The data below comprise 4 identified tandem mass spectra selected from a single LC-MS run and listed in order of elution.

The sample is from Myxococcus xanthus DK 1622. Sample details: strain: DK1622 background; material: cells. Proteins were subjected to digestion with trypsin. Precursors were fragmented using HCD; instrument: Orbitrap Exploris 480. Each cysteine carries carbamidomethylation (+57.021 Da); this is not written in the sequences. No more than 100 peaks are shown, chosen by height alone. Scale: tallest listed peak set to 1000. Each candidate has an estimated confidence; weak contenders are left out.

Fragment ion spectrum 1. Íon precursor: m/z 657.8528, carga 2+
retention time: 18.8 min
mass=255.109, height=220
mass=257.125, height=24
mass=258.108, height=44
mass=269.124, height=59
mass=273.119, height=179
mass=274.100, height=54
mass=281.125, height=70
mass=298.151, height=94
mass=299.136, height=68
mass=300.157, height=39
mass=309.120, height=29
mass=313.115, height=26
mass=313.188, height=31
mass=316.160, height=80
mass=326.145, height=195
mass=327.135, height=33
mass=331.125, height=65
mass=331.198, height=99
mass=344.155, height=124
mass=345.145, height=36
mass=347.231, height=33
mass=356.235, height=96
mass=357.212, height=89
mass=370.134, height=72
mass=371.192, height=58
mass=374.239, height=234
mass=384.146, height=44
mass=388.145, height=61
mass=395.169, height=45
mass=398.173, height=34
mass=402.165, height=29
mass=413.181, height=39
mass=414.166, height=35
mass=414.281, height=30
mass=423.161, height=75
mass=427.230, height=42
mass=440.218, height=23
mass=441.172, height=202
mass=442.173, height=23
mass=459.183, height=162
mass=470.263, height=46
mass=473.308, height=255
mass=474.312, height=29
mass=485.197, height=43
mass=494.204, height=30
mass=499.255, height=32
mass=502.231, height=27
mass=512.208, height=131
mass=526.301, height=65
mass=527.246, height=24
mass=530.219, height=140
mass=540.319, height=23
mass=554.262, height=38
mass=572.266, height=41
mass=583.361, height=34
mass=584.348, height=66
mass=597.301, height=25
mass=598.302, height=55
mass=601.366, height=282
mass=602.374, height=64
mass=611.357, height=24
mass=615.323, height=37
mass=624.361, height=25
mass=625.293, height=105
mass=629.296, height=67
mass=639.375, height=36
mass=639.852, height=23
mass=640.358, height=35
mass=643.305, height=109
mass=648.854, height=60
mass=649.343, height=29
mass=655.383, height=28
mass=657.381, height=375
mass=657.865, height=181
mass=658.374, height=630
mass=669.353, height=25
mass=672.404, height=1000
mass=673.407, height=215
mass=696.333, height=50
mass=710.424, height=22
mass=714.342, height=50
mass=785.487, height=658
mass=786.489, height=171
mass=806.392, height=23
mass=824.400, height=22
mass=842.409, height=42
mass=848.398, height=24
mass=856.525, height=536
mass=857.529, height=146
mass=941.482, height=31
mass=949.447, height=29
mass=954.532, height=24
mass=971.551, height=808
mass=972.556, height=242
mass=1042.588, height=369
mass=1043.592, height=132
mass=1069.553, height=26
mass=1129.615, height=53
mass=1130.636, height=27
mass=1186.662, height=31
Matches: {"AGGSADALAQVQVK": "firm"}
Monoisotopic mass: 1313.6939 Da
Protein's organism: Myxococcus xanthus
Explained peaks: 255.109 -> b4-H2O, 258.108 -> ADA internal, 273.119 -> b4, 300.157 -> DAL internal, 313.188 -> LAQ internal, 316.160 -> a5, 326.145 -> b5-H2O, 331.125 -> GSAD internal, 344.155 -> b5, 357.212 -> y3-NH3, 371.192 -> ADAL internal, 374.239 -> y3, 427.230 -> AQVQ internal, 441.172 -> b6-H2O, 442.173 -> b6-H2O iso1, 459.183 -> b6, 473.308 -> y4, 474.312 -> y4 iso1, 512.208 -> b7-H2O, 530.219 -> b7, 601.366 -> y5, 602.374 -> y5 iso1, 625.293 -> b8-H2O, 643.305 -> b8, 648.854 -> prec-H2O²⁺, 649.343 -> prec-NH3²⁺, 655.383 -> y6-NH3, 672.404 -> y6, 673.407 -> y6 iso1, 696.333 -> b9-H2O, 714.342 -> b9, 785.487 -> y7, 786.489 -> y7 iso1, 856.525 -> y8, 857.529 -> y8 iso1, 954.532 -> y9-NH3, 971.551 -> y9, 972.556 -> y9 iso1, 1042.588 -> y10, 1043.592 -> y10 iso1, 1129.615 -> y11

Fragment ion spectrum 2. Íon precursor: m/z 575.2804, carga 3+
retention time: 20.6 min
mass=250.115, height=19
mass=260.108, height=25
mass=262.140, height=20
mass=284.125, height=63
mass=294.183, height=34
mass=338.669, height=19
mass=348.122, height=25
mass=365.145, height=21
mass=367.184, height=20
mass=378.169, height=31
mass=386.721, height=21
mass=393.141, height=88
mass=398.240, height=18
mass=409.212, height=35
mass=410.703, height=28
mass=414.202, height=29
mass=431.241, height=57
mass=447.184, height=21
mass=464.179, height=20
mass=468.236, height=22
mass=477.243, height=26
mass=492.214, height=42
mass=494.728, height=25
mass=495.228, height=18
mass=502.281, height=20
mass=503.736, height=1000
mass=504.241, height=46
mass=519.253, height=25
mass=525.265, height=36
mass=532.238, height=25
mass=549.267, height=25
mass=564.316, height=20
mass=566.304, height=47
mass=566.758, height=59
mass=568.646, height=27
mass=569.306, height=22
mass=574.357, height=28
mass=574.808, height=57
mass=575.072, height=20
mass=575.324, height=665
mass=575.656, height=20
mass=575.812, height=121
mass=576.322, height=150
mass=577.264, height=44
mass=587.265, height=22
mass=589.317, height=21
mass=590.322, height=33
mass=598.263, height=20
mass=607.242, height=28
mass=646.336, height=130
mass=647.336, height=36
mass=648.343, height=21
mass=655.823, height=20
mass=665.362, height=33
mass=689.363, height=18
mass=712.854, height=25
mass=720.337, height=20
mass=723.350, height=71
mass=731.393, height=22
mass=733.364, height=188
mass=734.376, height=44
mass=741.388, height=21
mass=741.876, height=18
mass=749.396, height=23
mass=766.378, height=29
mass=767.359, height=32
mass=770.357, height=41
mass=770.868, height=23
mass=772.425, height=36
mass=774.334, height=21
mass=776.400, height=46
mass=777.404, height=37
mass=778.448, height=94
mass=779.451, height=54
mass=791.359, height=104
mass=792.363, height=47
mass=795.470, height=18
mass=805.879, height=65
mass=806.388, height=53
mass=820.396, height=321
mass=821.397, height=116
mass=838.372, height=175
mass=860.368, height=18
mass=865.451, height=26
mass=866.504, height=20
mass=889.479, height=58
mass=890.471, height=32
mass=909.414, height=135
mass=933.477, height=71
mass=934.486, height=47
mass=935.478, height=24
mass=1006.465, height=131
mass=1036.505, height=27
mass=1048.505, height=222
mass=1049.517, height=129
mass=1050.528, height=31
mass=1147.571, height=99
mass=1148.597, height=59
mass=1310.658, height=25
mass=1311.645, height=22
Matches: {"LAN[Deamidated]NYVDISSGSAHFK": "good", "LANN[Deamidated]YVDISSGSAHFK": "speculative"}
The fragments leave the site open.
Monoisotopic mass: 1722.8213 Da
Protein's organism: Myxococcus xanthus
Explained peaks, taking the likeliest candidate: 294.183 -> y2, 367.184 -> y7²⁺, 378.169 -> YVD internal, 393.141 -> N[Deamidated]NY internal, 410.703 -> y8²⁺, 414.202 -> b4, 431.241 -> y3, 464.179 -> AN[Deamidated]NY internal, 492.214 -> N[Deamidated]NYV internal, 502.281 -> y4, 549.267 -> a5, 577.264 -> b5, 589.317 -> y5, 646.336 -> y6, 647.336 -> y6 iso1, 648.343 -> y6 iso2, 655.823 -> y12²⁺, 712.854 -> y13²⁺, 733.364 -> y7, 770.357 -> y14²⁺, 774.334 -> b7-NH3, 791.359 -> b7, 792.363 -> b7 iso1, 805.879 -> y15²⁺, 806.388 -> y15²⁺ iso1, 820.396 -> y8, 821.397 -> y8 iso1, 933.477 -> y9, 934.486 -> y9 iso1, 1048.505 -> y10, 1049.517 -> y10 iso1, 1050.528 -> y10 iso2, 1147.571 -> y11, 1310.658 -> y12

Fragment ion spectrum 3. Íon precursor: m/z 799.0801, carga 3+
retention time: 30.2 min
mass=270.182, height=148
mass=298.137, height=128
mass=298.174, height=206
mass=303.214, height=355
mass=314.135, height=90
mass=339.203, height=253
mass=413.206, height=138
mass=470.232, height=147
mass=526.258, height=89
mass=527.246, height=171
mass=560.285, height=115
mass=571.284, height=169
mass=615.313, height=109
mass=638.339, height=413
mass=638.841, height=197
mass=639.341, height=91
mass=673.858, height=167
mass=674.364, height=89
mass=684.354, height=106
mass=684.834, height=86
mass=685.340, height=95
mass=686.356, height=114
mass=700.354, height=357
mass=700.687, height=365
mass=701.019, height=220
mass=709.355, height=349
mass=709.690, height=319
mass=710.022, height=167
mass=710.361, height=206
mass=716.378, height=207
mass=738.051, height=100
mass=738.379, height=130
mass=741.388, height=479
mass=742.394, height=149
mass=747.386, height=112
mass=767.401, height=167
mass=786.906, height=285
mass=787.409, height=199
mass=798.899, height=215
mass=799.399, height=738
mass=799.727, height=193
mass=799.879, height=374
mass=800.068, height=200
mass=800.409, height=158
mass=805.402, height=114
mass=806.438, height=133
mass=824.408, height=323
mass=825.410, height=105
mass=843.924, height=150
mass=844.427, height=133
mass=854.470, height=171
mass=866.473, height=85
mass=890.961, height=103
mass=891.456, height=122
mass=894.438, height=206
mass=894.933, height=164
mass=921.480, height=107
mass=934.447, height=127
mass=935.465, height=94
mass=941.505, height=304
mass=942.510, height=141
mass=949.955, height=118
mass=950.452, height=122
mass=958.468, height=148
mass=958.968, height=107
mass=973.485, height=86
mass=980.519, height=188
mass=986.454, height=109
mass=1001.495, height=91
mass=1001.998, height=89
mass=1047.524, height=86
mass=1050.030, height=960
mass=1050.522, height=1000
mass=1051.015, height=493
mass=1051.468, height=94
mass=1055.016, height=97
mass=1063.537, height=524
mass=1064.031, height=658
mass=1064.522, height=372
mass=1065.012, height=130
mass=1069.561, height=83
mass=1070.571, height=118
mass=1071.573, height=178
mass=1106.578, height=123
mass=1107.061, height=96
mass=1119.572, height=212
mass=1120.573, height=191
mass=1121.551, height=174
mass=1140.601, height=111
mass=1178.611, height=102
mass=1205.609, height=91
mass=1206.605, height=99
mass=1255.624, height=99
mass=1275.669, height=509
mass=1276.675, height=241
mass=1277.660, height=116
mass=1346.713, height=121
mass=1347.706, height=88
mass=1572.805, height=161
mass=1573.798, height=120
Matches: {"GVLPLQFEAGQDAQSLGLTGHEK": "firm"}
Monoisotopic mass: 2394.2179 Da
Protein's organism: Myxococcus xanthus
Explained peaks: 270.182 -> b3, 339.203 -> PLQ internal, 413.206 -> y3, 470.232 -> y4, 571.284 -> y5, 615.313 -> PLQFE internal, 684.354 -> y6, 709.355 -> y20³⁺, 709.690 -> y20³⁺ iso1, 710.022 -> y20³⁺ iso2, 710.361 -> y20³⁺ iso3, 741.388 -> y7, 742.394 -> y7 iso1, 854.470 -> y8, 866.473 -> b8-H2O, 894.438 -> y17²⁺, 894.933 -> y17²⁺ iso1, 941.505 -> y9, 942.510 -> y9 iso1, 949.955 -> y18-NH3²⁺, 950.452 -> y18-NH3²⁺ iso1, 958.468 -> y18²⁺, 958.968 -> y18²⁺ iso1, 1055.016 -> y20-NH3²⁺, 1063.537 -> y20²⁺, 1064.031 -> y20²⁺ iso1, 1069.561 -> y10, 1140.601 -> b11, 1255.624 -> b12

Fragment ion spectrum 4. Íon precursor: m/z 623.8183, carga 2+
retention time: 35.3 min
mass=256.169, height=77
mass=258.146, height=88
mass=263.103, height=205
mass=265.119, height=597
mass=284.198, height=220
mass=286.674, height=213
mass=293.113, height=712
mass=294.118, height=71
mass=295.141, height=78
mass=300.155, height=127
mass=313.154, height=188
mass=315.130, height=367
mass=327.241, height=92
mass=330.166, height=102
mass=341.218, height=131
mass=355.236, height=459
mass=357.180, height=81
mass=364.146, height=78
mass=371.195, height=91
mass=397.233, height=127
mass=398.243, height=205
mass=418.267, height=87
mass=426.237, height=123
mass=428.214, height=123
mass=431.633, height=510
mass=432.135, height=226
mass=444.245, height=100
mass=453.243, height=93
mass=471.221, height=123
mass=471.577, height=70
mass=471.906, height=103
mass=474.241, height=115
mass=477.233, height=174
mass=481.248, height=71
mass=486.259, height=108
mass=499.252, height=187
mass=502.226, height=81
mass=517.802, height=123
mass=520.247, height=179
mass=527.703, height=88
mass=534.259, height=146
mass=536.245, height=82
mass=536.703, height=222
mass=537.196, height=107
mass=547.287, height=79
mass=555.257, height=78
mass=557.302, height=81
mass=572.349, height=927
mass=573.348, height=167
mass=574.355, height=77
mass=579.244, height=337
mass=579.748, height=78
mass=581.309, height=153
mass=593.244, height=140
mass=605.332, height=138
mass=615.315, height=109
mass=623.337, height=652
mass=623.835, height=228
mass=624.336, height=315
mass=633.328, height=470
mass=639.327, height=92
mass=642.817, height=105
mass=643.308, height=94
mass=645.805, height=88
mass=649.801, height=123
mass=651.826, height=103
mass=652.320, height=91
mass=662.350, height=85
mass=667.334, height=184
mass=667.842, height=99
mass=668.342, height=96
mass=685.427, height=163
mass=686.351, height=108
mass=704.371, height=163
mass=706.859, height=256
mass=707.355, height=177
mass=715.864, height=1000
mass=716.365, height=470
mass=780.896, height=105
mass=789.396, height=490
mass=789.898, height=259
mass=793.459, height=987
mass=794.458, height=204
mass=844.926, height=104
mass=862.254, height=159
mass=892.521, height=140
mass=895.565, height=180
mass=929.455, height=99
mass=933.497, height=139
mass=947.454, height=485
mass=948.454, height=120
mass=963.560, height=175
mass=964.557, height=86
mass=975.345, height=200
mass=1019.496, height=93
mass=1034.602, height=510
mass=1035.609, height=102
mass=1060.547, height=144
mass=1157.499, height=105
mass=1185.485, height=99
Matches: {"FDITGVAQDLAP": "good"}
Monoisotopic mass: 1245.6241 Da
Protein's organism: Myxococcus xanthus
Explained peaks: 263.103 -> b2, 477.233 -> b4, 534.259 -> b5, 605.332 -> a6, 615.315 -> prec-NH3²⁺, 633.328 -> b6, 686.351 -> b7-H2O, 704.371 -> b7, 929.455 -> b9-H2O, 947.454 -> b9, 948.454 -> b9 iso1, 1060.547 -> b10